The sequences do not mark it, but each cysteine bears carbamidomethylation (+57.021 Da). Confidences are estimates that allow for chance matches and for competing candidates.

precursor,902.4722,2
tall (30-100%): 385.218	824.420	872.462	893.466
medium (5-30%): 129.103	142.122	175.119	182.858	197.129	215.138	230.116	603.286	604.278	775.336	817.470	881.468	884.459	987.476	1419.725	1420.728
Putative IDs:
1. RLDGSLTEDEFRPLR | 90%
Elemental formula: C77H126N24O26
Precursor error: +1.3 ppm
Matched intensity: 68%
Protein match: Nitrite/sulfite reductase, hemoprotein beta-component, ferrodoxin domain protein (Pden_0655, A1AZS3)
Position in protein: 26-40
Species: Paracoccus denitrificans
Neutral mass: 1802.930 Da
What each peak is:
* 175.119 = y1
* 197.129 = int. LT-18
* 215.138 = int. LT
* 385.218 = b3
* 817.470 = y6
* 824.420 = y14^2
* 893.466 = p-18^2
* 987.476 = b9
* 1419.725 = y12
* 1420.728 = y12 iso1

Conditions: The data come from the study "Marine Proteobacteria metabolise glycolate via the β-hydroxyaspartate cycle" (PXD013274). The sample was obtained from Paracoccus denitrificans PD1222. Experimental condition: strain: PD1222; material: cells; time: mid-exponential phase; extract: SDS lysate, tryptic peptides (SP3). Peptides were produced with trypsin as the protease. The instrument in this experiment was Q Exactive.